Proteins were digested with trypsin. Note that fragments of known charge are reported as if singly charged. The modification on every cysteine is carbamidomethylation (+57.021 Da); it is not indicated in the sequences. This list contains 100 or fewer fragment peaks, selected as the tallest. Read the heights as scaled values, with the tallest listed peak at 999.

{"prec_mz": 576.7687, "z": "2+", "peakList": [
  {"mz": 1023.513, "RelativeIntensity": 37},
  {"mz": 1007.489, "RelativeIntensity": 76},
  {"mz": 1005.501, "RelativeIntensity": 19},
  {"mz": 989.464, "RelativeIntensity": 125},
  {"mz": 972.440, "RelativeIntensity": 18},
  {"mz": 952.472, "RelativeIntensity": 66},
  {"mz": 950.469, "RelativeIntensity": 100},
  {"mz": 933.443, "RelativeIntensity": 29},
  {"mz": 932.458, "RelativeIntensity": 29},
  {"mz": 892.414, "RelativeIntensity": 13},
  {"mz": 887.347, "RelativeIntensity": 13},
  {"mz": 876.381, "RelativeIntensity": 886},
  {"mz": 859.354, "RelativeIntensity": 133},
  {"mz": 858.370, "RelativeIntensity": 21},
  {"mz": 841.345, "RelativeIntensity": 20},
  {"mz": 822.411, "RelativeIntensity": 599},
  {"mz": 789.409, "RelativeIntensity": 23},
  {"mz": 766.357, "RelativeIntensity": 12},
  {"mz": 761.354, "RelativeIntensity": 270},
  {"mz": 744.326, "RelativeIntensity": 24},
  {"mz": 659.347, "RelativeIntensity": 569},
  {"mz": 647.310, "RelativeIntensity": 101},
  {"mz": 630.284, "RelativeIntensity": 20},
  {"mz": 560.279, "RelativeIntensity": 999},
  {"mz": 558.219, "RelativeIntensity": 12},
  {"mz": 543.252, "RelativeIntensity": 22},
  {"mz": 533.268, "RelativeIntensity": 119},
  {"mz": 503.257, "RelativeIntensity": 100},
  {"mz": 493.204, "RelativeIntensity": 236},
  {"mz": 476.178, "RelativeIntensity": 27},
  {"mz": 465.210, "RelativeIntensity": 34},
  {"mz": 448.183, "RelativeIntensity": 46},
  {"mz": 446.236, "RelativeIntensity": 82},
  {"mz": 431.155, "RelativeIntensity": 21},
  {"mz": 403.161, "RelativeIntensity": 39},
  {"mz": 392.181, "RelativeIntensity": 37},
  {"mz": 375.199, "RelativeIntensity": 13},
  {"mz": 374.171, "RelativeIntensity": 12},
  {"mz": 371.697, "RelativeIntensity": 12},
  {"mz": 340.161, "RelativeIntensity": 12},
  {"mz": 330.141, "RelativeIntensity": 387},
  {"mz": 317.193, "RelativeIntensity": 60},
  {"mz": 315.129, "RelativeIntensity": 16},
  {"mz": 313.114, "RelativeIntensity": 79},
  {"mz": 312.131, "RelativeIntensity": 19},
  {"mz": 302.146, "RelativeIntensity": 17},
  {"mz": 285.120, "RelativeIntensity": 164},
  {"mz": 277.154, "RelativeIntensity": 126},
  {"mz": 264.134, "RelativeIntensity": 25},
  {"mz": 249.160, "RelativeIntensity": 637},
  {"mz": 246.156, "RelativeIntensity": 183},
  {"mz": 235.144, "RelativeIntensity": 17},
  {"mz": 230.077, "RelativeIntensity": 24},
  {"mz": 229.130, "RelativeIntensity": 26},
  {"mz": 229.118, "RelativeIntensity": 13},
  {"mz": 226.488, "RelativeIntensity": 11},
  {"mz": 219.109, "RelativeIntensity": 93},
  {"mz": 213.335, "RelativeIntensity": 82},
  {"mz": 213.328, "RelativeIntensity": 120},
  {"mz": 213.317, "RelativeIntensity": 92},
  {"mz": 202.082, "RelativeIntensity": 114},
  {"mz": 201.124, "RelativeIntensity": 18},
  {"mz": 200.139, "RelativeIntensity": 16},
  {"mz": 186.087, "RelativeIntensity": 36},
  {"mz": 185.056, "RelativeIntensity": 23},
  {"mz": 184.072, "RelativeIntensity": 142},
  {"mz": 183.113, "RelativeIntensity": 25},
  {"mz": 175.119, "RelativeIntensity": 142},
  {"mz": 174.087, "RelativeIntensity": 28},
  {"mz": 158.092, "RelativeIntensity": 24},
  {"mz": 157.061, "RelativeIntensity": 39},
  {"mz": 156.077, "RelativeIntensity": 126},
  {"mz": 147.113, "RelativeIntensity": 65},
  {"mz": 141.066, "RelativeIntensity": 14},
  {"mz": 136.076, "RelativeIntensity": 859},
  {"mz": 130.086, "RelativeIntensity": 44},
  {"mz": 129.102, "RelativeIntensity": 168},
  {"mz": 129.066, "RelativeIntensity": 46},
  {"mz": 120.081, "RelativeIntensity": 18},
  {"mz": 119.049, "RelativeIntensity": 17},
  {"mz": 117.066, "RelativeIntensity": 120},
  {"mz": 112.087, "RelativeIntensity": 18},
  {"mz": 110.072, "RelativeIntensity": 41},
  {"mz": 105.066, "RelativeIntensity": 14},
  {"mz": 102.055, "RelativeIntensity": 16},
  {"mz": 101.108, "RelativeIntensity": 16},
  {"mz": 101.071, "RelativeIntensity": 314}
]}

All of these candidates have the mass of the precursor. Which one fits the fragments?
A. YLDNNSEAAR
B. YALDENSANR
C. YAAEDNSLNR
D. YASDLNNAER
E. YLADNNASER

Option A, YLDNNSEAAR.

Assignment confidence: 99%
Peak annotations: y1 (175.119); y2 (246.156); y3 (317.193); y4 (446.236); y5 (533.268); y6 (647.310); y7 (761.354); y8 (876.381); y9 (989.464); b2 (277.154); b3 (392.181); y1-NH3 (158.092); y2-NH3 (229.130); y6-NH3 (630.284); y7-NH3 (744.326); y8-H2O (858.370); y8-NH3 (859.354); y9-NH3 (972.440); b3-H2O (374.171); a2 (249.160); internal NS-CO (174.087); internal NS-H2O (184.072); internal LD-CO (201.124); internal NS (202.082); internal LD (229.118); internal DN (230.077); internal DNNS (431.155); imm. E (102.055); imm. R-NH3 (112.087); imm. Y (136.076)